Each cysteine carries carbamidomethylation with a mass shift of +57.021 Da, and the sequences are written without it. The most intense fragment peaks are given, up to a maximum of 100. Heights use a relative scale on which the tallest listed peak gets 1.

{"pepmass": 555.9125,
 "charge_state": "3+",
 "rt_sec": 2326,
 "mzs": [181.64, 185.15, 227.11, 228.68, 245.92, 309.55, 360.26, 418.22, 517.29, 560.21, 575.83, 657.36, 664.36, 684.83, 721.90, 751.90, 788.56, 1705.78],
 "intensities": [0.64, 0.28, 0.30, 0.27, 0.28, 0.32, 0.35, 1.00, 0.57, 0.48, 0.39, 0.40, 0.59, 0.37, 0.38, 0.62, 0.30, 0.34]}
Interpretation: SGHYDPETDFVWGR
Conf.: very likely
Other possibilities: n/a
Source protein: Carboxypeptidase S (CPS1, P27614)
Protein positions: 188-201
Neutral mass: 1664.716 Da
Termini: one end was not made by the enzyme
Residues whose order the peaks leave open: S1-D5, P6-D9, W12-R14
Ion assignments:
y3	418.22
y4	517.29
y5	664.36
b5	560.21

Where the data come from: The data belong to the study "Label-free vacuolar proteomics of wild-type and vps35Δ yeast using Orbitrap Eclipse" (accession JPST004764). The sample analysed here came from Saccharomyces cerevisiae. Conditions of this sample: strain: BY4741; material: isolated vacuoles; genotype: vps35 deletion; time: stationary phase. The peptides come from proteins digested with trypsin. Instrument and fragmentation method: Orbitrap Eclipse, HCD.